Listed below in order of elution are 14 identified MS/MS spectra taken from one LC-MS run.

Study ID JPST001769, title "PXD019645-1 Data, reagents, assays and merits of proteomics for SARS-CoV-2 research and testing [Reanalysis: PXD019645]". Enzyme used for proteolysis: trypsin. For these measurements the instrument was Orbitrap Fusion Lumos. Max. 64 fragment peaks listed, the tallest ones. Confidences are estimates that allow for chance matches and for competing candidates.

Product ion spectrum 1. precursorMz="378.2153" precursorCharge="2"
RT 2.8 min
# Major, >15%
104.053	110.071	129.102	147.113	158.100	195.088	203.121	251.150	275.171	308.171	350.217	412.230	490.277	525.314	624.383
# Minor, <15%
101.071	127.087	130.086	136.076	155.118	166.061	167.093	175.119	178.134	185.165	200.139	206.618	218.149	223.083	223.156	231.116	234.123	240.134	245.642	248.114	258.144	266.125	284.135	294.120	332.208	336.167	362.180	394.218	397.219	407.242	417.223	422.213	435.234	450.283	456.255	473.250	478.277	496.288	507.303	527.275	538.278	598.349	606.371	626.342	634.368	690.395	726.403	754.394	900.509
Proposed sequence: MVLHGAK (99%)
Calculated mass: 754.4160 Da
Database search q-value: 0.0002
Annotation:
104.053 → Imm-M
110.071 → Imm-H
129.102 → y1-H2O
130.086 → y1-NH3
147.113 → y1
167.093 → HG-CO internal
195.088 → HG internal
200.139 → y2-H2O
203.121 → a2
206.618 → y4^2
218.149 → y2
223.156 → LH-CO internal
231.116 → b2
251.150 → LH internal
258.144 → y3-NH3
266.125 → HGA internal
275.171 → y3
308.171 → LHG internal
350.217 → VLH internal
394.218 → y4-H2O
407.242 → VLHG internal
412.230 → y4
525.314 → y5
538.278 → b5
624.383 → y6

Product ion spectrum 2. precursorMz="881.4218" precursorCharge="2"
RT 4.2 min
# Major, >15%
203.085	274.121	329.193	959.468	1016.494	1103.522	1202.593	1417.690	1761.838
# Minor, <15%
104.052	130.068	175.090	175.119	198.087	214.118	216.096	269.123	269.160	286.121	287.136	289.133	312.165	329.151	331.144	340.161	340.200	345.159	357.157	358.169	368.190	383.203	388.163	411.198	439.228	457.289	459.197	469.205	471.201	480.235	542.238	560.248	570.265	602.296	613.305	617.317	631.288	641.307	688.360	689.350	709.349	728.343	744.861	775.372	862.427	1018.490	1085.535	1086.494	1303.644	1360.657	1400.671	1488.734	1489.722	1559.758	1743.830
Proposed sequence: MAAAGGTVSGPSSAC(cam)KPGR (99%)
Calculated mass: 1760.8298 Da
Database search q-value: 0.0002
Annotation:
104.052 → Imm-M
175.090 → a2
175.119 → y1
198.087 → GGT-H2O internal
203.085 → b2
214.118 → AAA internal
216.096 → GGT internal
274.121 → b3
287.136 → AGGT internal
289.133 → C(cam)K internal
312.165 → y3-NH3
329.193 → y3
345.159 → b4
457.289 → y4
459.197 → b6
480.235 → y9^2
542.238 → b7-H2O
560.248 → b7
617.317 → y5
631.288 → PSSAC(cam)K internal
641.307 → b8-H2O
688.360 → y6
709.349 → y15^2
728.343 → b9-H2O
744.861 → y16^2
862.427 → y8
959.468 → y9
1016.494 → y10
1086.494 → y11-NH3
1103.522 → y11
1202.593 → y12
1303.644 → y13
1360.657 → y14
1400.671 → y15-NH3
1417.690 → y15
1488.734 → y16
1559.758 → y17
1761.838 → parent

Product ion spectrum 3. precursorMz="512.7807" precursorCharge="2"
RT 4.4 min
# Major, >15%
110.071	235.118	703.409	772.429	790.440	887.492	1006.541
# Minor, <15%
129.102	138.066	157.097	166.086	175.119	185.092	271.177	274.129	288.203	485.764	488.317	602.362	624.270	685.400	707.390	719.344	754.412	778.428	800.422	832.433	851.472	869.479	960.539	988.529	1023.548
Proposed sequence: HPSTNSLLR (99%)
Calculated mass: 1023.5461 Da
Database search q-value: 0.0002
Annotation:
110.071 → Imm-H
157.097 → PS-CO internal
175.119 → y1
185.092 → PS internal
235.118 → b2
271.177 → y2-NH3
288.203 → y2
488.317 → y4
602.362 → y5
624.270 → b6
685.400 → y6-H2O
703.409 → y6
719.344 → b7-H2O
772.429 → y7-H2O
790.440 → y7
832.433 → b8-H2O
869.479 → y8-H2O
887.492 → y8

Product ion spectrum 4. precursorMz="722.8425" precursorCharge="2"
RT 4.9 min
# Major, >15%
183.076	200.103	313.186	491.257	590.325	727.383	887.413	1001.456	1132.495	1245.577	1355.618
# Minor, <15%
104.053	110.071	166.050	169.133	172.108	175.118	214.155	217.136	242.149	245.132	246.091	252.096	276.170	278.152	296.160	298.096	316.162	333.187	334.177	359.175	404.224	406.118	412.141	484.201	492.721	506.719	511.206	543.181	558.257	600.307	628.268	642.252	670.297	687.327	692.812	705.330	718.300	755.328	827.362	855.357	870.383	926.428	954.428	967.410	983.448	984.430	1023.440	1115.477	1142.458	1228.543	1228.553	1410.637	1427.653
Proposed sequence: AQLMNC(cam)HVSAGTR (99%)
Calculated mass: 1443.6711 Da
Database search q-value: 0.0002
Annotation:
104.053 → Imm-M
110.071 → Imm-H
172.108 → a2
175.118 → y1
183.076 → b2-NH3
200.103 → b2
214.155 → QL-CO internal
217.136 → LM-CO internal
242.149 → QL internal
245.132 → LM internal
246.091 → MN internal
276.170 → y2
296.160 → b3-NH3
298.096 → C(cam)H internal
313.186 → b3
316.162 → y3-NH3
333.187 → y3
359.175 → LMN internal
404.224 → y4
406.118 → MNC(cam) internal
412.141 → NC(cam)H internal
491.257 → y5
492.721 → y9-NH3^2
511.206 → NC(cam)HV internal
543.181 → MNC(cam)H internal
590.325 → y6
687.327 → y12^2
718.300 → b6
727.383 → y7
827.362 → a7
855.357 → b7
870.383 → y8-NH3
887.413 → y8
926.428 → a8
954.428 → b8
983.448 → y9-H2O
984.430 → y9-NH3
1001.456 → y9
1023.440 → b9-H2O
1115.477 → y10-NH3
1132.495 → y10
1228.553 → y11-NH3
1245.577 → y11
1355.618 → y12-H2O

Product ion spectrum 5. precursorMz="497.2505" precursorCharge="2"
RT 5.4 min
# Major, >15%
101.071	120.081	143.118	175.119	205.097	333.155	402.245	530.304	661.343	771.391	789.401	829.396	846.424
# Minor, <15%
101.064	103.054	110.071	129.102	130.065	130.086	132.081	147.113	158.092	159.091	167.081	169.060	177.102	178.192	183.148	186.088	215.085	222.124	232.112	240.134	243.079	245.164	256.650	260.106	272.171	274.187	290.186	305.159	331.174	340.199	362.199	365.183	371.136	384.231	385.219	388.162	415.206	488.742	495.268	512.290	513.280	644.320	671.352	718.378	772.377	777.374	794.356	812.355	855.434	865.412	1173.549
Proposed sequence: FGQMQQVR (99%)
Calculated mass: 992.4862 Da
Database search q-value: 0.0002
Annotation:
101.071 → Imm-Q
120.081 → Imm-F
158.092 → y1-NH3
175.119 → y1
177.102 → a2
186.088 → GQ internal
205.097 → b2
232.112 → QM-CO internal
260.106 → QM internal
274.187 → y2
305.159 → a3
331.174 → y5^2
333.155 → b3
385.219 → y3-NH3
388.162 → QMQ internal
402.245 → y3
415.206 → y7-NH3^2
512.290 → y4-H2O
513.280 → y4-NH3
530.304 → y4
644.320 → y5-NH3
661.343 → y5
772.377 → y6-NH3
789.401 → y6
829.396 → y7-NH3
846.424 → y7

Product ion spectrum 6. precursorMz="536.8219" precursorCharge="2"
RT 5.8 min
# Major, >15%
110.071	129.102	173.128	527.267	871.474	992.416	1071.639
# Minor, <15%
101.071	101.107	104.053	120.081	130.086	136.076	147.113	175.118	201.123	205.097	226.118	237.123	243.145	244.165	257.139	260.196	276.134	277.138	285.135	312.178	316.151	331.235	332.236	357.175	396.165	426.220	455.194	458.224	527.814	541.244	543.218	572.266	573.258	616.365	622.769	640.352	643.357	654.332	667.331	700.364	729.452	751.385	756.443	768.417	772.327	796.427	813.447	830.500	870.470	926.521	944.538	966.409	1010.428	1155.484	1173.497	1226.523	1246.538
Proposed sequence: KNTINEIIK (99%)
Calculated mass: 1071.6288 Da
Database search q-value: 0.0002
Annotation:
101.107 → a1
129.102 → y1-H2O
130.086 → y1-NH3
147.113 → y1
226.118 → b2-NH3
243.145 → b2
260.196 → y2
527.814 → parent-H2O^2
616.365 → y5
700.364 → b6
729.452 → y6
796.427 → b7-NH3
813.447 → b7
830.500 → y7
926.521 → b8
944.538 → y8
Further peaks fit a co-eluting peptide: HFEETQHTYAMQLTNHR (4+), giving y1 175.118, b2 285.135, y2 312.178, y3 426.220, y4 527.267, b4 543.218, y5 640.352, b6 772.327, b8 1010.428, b9 1173.497

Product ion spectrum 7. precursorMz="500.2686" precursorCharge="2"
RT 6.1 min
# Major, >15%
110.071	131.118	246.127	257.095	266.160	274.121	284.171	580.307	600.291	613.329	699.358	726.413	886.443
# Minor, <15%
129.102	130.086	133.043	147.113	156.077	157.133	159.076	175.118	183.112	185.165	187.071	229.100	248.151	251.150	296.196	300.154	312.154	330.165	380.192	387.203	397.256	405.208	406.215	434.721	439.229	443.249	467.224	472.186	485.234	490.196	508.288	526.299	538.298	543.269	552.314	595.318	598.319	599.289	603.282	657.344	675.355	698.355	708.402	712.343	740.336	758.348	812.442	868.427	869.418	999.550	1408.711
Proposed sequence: LC(cam)LSEIHK (99%)
Calculated mass: 998.5219 Da
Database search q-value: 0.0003
Annotation:
110.071 → Imm-H
129.102 → y1-H2O
130.086 → y1-NH3
133.043 → Imm-C(cam)
147.113 → y1
246.127 → a2
251.150 → IH internal
266.160 → y2-H2O
274.121 → b2
284.171 → y2
312.154 → LSE-H2O internal
330.165 → LSE internal
380.192 → EIH internal
387.203 → b3
397.256 → y3
434.721 → y7-H2O^2
443.249 → LSEI internal
467.224 → SEIH internal
490.196 → C(cam)LSE internal
508.288 → y4-H2O
526.299 → y4
595.318 → y5-H2O
603.282 → b5
613.329 → y5
698.355 → b6-H2O
708.402 → y6-H2O
726.413 → y6
868.427 → y7-H2O
869.418 → y7-NH3
886.443 → y7

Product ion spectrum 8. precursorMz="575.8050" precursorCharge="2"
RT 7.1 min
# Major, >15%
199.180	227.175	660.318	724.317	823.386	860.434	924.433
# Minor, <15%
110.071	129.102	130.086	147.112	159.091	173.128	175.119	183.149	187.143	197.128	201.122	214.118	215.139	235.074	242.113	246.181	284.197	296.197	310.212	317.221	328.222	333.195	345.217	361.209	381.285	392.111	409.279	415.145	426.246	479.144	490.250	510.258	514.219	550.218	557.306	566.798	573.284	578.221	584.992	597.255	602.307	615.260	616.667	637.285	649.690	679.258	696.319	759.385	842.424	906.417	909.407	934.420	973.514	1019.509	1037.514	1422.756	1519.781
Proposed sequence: IITVSM(ox)EDVK (99%)
Calculated mass: 1149.5951 Da
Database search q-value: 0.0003
Annotation:
129.102 → y1-H2O
130.086 → y1-NH3
147.112 → y1
173.128 → TV-CO internal
187.143 → IT-CO internal
197.128 → IT-H2O internal
199.180 → a2
201.122 → TV internal
215.139 → IT internal
227.175 → b2
235.074 → SM(ox) internal
246.181 → y2
310.212 → b3-H2O
328.222 → b3
361.209 → y3
392.111 → M(ox)ED internal
409.279 → b4-H2O
479.144 → SM(ox)ED internal
490.250 → y4
510.258 → y9-H2O^2
566.798 → parent-H2O^2
573.284 → y5-CH4SO
637.285 → y5
660.318 → y6-CH4SO
724.317 → y6
759.385 → y7-CH4SO
823.386 → y7
860.434 → y8-CH4SO
906.417 → y8-H2O
924.433 → y8
973.514 → y9-CH4SO
1019.509 → y9-H2O
1037.514 → y9

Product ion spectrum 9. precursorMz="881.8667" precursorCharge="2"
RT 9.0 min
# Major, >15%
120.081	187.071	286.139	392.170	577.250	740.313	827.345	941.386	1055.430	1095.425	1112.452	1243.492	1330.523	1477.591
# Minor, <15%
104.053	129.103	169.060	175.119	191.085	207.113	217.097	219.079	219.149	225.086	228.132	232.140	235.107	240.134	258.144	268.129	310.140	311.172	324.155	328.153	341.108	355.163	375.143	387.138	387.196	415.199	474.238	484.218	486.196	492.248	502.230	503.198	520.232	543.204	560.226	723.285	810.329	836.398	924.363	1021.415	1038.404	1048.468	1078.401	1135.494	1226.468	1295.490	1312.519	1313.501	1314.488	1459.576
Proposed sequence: EGVFSMGNNSYGQC(cam)GR (99%)
Calculated mass: 1761.7199 Da
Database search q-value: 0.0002
Annotation:
104.053 → Imm-M
120.081 → Imm-F
169.060 → b2-H2O
175.119 → y1
187.071 → b2
191.085 → SM-CO internal
207.113 → FS-CO internal
217.097 → FS-H2O internal
219.079 → SM internal
232.140 → y2
235.107 → FS internal
258.144 → a3
268.129 → b3-H2O
286.139 → b3
375.143 → y3-NH3
392.170 → y3
415.199 → b4-H2O
502.230 → b5-H2O
503.198 → y4-NH3
560.226 → y5-NH3
577.250 → y5
723.285 → y6-NH3
740.313 → y6
827.345 → y7
924.363 → y8-NH3
941.386 → y8
1038.404 → y9-NH3
1055.430 → y9
1095.425 → y10-NH3
1112.452 → y10
1226.468 → b12-NH3
1243.492 → b12
1312.519 → y12-H2O
1313.501 → y12-NH3
1330.523 → y12
1459.576 → y13-H2O
1477.591 → y13

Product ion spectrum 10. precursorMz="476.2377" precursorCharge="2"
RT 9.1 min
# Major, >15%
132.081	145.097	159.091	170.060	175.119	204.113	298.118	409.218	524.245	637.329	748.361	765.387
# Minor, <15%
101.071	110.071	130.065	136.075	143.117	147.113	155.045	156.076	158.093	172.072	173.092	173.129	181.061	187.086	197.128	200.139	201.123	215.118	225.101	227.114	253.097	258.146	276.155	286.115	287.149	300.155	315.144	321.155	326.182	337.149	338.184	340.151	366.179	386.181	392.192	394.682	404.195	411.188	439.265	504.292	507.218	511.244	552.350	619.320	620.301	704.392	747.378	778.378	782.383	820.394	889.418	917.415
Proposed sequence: WQLDAYR (99%)
Calculated mass: 950.4610 Da
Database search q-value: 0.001
Annotation:
101.071 → Imm-Q
136.075 → Imm-Y
158.093 → y1-NH3
159.091 → Imm-W
175.119 → y1
287.149 → a2
298.118 → b2-NH3
300.155 → LDA internal
315.144 → b2
321.155 → y2-NH3
338.184 → y2
392.192 → y3-NH3
409.218 → y3
507.218 → y4-NH3
524.245 → y4
619.320 → y5-H2O
620.301 → y5-NH3
637.329 → y5
747.378 → y6-H2O
748.361 → y6-NH3
765.387 → y6

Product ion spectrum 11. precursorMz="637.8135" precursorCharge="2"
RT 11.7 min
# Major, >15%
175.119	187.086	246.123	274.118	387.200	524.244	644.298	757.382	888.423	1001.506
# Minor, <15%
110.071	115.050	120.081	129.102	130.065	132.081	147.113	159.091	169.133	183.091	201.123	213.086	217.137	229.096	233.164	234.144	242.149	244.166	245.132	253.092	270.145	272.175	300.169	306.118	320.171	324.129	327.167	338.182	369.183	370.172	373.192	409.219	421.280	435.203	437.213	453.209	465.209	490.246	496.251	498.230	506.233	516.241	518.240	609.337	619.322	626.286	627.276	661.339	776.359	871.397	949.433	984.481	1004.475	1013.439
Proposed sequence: SWIMLQEPDR (99%)
Calculated mass: 1273.6125 Da
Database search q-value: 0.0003
Annotation:
159.091 → Imm-W
175.119 → y1
213.086 → PD internal
217.137 → IM-CO internal
242.149 → LQ internal
245.132 → IM internal
246.123 → a2
272.175 → WI-CO internal
274.118 → b2
300.169 → WI internal
369.183 → y3-H2O
370.172 → y3-NH3
373.192 → MLQ internal
387.200 → b3
490.246 → a4
498.230 → y4-H2O
516.241 → y4
518.240 → b4
626.286 → y5-H2O
627.276 → y5-NH3
644.298 → y5
757.382 → y6
871.397 → b7-NH3
888.423 → b7
984.481 → y8-NH3
1001.506 → y8

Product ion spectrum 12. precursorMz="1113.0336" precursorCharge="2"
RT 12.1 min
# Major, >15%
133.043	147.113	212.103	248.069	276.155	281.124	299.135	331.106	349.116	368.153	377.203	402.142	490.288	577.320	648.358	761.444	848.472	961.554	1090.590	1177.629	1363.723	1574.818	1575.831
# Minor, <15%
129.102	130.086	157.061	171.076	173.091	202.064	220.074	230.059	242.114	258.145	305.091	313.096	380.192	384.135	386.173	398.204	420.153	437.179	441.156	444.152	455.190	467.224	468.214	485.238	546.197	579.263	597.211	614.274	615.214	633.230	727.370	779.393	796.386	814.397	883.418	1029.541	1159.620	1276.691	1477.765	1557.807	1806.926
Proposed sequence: C(cam)STAGSSPNSVSELSLASLTEK (99%)
Calculated mass: 2224.0529 Da
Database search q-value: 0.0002
Annotation:
129.102 → y1-H2O
130.086 → y1-NH3
133.043 → a1
147.113 → y1
173.091 → TA internal
212.103 → PN internal
220.074 → a2
230.059 → b2-H2O
248.069 → b2
258.145 → y2-H2O
276.155 → y2
281.124 → SPN-H2O internal
299.135 → SPN internal
331.106 → b3-H2O
349.116 → b3
377.203 → y3
398.204 → PNSV internal
402.142 → b4-H2O
420.153 → b4
485.238 → PNSVS internal
490.288 → y4
546.197 → b6-H2O
577.320 → y5
614.274 → PNSVSE internal
633.230 → b7-H2O
648.358 → y6
761.444 → y7
779.393 → y15-NH3^2
848.472 → y8
961.554 → y9
1090.590 → y10
1159.620 → y11-H2O
1177.629 → y11
1276.691 → y12
1363.723 → y13
1477.765 → y14
1557.807 → y15-NH3
1574.818 → y15
1575.831 → y15+i

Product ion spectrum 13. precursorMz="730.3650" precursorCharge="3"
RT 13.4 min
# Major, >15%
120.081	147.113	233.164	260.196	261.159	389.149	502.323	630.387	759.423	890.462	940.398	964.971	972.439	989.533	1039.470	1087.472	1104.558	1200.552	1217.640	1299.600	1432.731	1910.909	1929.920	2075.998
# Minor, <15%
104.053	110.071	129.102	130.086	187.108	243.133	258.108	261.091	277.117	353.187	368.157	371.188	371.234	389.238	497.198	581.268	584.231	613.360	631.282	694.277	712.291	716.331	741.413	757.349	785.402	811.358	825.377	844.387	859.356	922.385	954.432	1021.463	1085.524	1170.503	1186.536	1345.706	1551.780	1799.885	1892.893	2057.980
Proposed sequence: LFETEHSQLDVMEQLELK (99%)
Calculated mass: 2188.0722 Da
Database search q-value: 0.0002
Annotation:
104.053 → Imm-M
110.071 → Imm-H
120.081 → Imm-F
129.102 → y1-H2O
130.086 → y1-NH3
147.113 → y1
233.164 → a2
243.133 → LE internal
258.108 → EQ internal
260.196 → y2
261.091 → ME internal
261.159 → b2
277.117 → FE internal
368.157 → TEH internal
389.149 → MEQ internal
389.238 → y3
497.198 → ETEH internal
502.323 → y4
613.360 → y5-NH3
630.387 → y5
741.413 → y6-H2O
757.349 → b6
759.423 → y6
785.402 → y13^2
844.387 → b7
890.462 → y7
954.432 → b8-H2O
964.971 → y16^2
972.439 → b8
989.533 → y8
1085.524 → b9
1104.558 → y9
1200.552 → b10
1217.640 → y10
1345.706 → y11
1432.731 → y12
1551.780 → y13-H2O
1799.885 → y15
1910.909 → y16-H2O
2057.980 → y17-H2O
2075.998 → y17

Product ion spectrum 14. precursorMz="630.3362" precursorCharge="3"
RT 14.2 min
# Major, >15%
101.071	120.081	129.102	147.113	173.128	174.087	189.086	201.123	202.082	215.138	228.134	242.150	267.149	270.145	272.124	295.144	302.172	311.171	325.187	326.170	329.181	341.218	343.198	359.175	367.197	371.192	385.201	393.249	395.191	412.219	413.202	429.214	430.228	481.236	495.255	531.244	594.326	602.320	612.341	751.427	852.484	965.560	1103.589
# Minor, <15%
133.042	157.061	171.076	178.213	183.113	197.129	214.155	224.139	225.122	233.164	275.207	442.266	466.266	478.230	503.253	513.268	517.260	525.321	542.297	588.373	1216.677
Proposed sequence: NSLLNMIC(cam)QQVEAIKK (90%)
Calculated mass: 1887.9910 Da
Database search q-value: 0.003
Annotation:
101.071 → Imm-Q
129.102 → y1-H2O
133.042 → Imm-C(cam)
147.113 → y1
174.087 → a2
202.082 → b2
275.207 → y2
542.297 → b5
588.373 → y5
1103.589 → y9
1216.677 → y10